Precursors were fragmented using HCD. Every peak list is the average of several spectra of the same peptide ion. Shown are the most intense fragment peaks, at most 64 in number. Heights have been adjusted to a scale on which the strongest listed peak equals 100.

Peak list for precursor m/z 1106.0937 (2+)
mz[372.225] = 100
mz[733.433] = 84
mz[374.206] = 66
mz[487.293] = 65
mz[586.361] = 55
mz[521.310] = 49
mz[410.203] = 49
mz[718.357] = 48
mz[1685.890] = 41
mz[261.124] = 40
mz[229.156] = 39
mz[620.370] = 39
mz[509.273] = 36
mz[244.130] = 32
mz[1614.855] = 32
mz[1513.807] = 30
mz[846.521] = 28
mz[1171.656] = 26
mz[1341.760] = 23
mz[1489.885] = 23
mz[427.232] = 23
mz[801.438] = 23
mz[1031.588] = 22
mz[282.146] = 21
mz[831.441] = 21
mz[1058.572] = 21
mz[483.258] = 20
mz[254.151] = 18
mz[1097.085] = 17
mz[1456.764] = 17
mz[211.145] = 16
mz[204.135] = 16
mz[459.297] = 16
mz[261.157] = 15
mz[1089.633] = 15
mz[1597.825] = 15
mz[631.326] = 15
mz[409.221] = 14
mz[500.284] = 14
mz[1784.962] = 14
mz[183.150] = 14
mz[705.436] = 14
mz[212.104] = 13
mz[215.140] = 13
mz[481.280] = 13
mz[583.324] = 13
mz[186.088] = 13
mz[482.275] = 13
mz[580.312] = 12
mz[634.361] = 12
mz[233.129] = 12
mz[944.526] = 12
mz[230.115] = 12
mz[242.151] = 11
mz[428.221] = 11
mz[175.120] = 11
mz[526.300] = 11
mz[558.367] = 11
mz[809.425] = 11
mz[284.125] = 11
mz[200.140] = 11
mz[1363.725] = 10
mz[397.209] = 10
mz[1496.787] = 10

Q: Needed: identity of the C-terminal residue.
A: Lysine, K.

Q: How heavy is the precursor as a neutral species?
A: Applying (m/z − 1.00728) × 2 yields 2210.173 Da.

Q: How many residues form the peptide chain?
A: Residues: 22.

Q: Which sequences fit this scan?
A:
  QGIQVATGDGILNLLSMQPAGK 99%

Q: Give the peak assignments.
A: {"b2": 186.088, "y2": 204.135, "internal ATG-H2O": 212.104, "internal ATG": 230.115, "internal IQ": 242.151, "b3-NH3": 282.146, "y4": 372.225, "b4-H2O": 409.221, "b4-NH3": 410.203, "b4": 427.232, "y5-NH3": 483.258, "y5": 500.284, "b5-NH3": 509.273, "b5": 526.300, "b6-NH3": 580.312, "y6": 631.326, "y12-NH3^2": 634.361, "y7": 718.357, "y8": 831.441, "y9": 944.526, "y10": 1058.572, "parent-H2O^2": 1097.085, "y11": 1171.656, "y13": 1341.760, "b14-NH3": 1363.725, "y15-NH3": 1496.787, "y15": 1513.807, "y16-NH3": 1597.825, "y16": 1614.855, "y17": 1685.890, "y18": 1784.962}